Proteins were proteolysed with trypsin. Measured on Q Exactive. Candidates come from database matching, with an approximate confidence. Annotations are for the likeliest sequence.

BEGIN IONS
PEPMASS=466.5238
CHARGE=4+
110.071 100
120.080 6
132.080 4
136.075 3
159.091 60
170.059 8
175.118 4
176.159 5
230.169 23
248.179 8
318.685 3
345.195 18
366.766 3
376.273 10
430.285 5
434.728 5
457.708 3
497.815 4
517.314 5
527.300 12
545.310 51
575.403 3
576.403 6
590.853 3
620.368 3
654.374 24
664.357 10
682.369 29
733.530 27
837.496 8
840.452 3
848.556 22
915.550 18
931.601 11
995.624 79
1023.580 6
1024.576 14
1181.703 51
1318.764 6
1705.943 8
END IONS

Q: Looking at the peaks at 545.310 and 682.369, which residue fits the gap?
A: Observed 137.059, residue mass 137.059, matched to histidine (H).

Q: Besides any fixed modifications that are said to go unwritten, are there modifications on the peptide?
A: Affirmative: a TMT 6/10/11-plex tag on the N-terminus, a TMT 6/10/11-plex tag on K8 and a TMT 6/10/11-plex tag on K9.

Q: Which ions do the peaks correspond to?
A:
mz,ion
376.273,y1 +K(tmt)
733.530,y2 +K(tmt)
848.556,y3 +D
995.624,y4 +F
1181.703,y5 +W
1318.764,y6 +H
345.195,b1 +(tmt)-D
545.310,b3 +IS
682.369,b4 +H
434.728,b5²⁺ +W
527.300,b3-H2O
664.357,b4-H2O
430.285,a2
517.314,a3
654.374,a4
110.071,imm(H)
120.080,imm(F)
159.091,imm(W)
230.169,tag ion

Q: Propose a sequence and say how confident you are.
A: (tmt)-DISHWFDK(tmt)K(tmt) (confidence 99%)

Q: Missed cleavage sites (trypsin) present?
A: Yes: after K8 (1 in all).

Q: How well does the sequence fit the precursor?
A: theoretical_mz=466.5238; error=+0.1 ppm.

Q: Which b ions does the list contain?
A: b1, b3, b4 and b5.